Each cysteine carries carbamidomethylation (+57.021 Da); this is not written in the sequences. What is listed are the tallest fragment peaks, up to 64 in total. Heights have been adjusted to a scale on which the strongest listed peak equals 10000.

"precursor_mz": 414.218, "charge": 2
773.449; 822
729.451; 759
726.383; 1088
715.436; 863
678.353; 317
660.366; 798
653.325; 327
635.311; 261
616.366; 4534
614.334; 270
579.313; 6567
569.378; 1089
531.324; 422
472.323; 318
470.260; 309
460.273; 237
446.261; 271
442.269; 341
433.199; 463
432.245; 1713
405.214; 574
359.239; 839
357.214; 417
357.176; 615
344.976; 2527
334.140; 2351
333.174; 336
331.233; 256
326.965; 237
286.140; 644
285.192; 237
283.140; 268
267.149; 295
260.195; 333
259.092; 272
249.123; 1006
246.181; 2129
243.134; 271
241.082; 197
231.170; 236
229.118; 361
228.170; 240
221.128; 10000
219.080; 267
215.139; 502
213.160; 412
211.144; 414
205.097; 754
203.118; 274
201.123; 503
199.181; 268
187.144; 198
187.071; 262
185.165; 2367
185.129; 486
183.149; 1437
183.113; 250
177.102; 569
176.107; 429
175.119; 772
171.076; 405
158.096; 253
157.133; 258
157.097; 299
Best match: TFFGEVK, firm
Modifications: none; Formula: C40H58N8O11; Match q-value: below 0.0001; Species: Aquifex aeolicus; Measured neutral mass: 826.421 Da
Fragment matches: 177.10 is int(FG-CO), 187.07 is int(GE), 201.12 is int(EV-CO), 205.10 is int(FG), 221.13 is a_2, 228.17 is y_2-H2O, 229.12 is int(EV), 246.18 is y_2, 249.12 is b_2, 286.14 is int(GEV), 334.14 is int(FGE), 357.21 is y_3-H2O, 405.21 is parent-H2O++, 432.25 is y_4, 579.31 is y_5, 726.38 is y_6
Probable second peptide in the scan: LVGVEALK (2+, m/z 414.76): 213.16 is b_2, 260.20 is y_2, 331.23 is y_3, 460.27 is y_4, 616.37 is y_6, 715.44 is y_7

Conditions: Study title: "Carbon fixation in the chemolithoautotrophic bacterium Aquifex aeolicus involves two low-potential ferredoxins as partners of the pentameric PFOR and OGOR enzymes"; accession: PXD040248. Sample from Aquifex aeolicus. Shotgun proteomic profiling of the chemolithoautotrophic hyperthermophile Aquifex aeolicus grown on hydrogen, thiosulfate and CO2, to check which carbon fixation enzymes (reverse TCA cycle, putative Wood-Ljungdahl-like pathway) are produced. These two runs are duplicate total-protein extracts prepared with the S-Trap method; there is no experimental contrast. Recorded for this sample: strain: VF5; material: cells; medium: SME mineral medium with thiosulfate under H2/CO2; time: late exponential phase; extract: total protein extract (5% SDS), S-Trap digestion. Proteolysis was carried out with trypsin. Acquisition details: instrument Q Exactive, fragmentation HCD.